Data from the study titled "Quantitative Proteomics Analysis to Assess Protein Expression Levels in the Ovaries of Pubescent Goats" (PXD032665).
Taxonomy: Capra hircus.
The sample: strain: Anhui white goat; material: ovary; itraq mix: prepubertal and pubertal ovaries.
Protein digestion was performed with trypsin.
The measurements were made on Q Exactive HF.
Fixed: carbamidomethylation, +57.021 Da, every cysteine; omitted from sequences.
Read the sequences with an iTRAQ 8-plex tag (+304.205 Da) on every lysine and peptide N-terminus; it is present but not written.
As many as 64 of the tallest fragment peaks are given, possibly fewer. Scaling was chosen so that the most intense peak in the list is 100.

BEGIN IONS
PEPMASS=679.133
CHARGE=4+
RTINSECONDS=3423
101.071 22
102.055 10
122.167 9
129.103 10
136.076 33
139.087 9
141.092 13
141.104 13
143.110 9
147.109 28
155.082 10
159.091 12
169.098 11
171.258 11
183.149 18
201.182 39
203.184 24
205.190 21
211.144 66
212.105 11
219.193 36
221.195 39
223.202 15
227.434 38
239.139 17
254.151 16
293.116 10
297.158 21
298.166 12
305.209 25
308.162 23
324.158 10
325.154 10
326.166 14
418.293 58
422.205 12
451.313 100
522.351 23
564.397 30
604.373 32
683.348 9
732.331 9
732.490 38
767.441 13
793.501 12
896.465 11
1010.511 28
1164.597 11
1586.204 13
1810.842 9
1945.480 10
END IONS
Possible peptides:
1) LWYENPGVFTPAQLTQIK, 99%
Modified residues: only the fixed ones | Elemental formula: C114[13C]14H197N29[15N]2O33 | Intensity explained: 37% | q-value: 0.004 | Order taken from the database: P6-G7, V8-L14, T15-Q16
Matched peaks: 101.071 immonium Q, 102.055 immonium E, 136.076 immonium Y, 159.091 immonium W, 305.209 whole tag, 418.293 b(1), 451.313 y(1), 564.397 y(2), 604.373 b(2), 767.441 b(3), 793.501 y(4), 896.465 b(4), 1010.511 b(5), 1164.597 b(7)